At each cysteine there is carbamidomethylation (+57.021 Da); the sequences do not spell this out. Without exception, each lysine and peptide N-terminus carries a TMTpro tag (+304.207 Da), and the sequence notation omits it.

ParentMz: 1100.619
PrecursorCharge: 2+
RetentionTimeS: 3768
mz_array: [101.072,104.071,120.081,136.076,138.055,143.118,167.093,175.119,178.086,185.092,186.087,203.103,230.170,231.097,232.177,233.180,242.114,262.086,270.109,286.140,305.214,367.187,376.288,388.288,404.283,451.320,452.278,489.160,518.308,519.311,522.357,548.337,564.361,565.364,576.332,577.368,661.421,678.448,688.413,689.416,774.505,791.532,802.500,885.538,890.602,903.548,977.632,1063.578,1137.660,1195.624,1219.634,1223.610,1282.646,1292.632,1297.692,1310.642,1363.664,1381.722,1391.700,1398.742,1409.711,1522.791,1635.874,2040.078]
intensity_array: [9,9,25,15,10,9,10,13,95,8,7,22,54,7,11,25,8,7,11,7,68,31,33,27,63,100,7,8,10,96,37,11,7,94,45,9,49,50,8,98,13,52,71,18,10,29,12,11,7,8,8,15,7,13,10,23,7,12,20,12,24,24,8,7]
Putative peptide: VDGLLTCCSVLINK (secure, 99%)
Calculated monoisotopic mass: 2199.2252 Da
Intensity explained: 68%
Cleavages seen: 13 of 13
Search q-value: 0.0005
Taxon: Homo sapiens
Neutral mass: 2199.223 Da
Assignments: internal TC = 262.086, internal DGL = 286.140, tag ion = 305.214, a1 = 376.288, b1 = 404.283, y1 = 451.320, b2 = 519.311, a3 = 548.337, y2 = 565.364, b3 = 576.332, y3-17 = 661.421, y3 = 678.448, b4 = 689.416, y4-17 = 774.505, y4 = 791.532, b5 = 802.500, b6-18 = 885.538, y5 = 890.602, b6 = 903.548, y6 = 977.632, b7 = 1063.578, y7 = 1137.660, b8 = 1223.610, a9 = 1282.646, b9-18 = 1292.632, y8 = 1297.692, b9 = 1310.642, y9-17 = 1381.722, b10-18 = 1391.700, y9 = 1398.742, b10 = 1409.711, b11 = 1522.791, b12 = 1635.874

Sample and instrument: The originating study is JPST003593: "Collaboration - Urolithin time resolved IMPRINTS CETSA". The biological source of the sample is Homo sapiens. The digest was prepared with trypsin. Peptides were fragmented with HCD and the spectra were recorded on Q Exactive.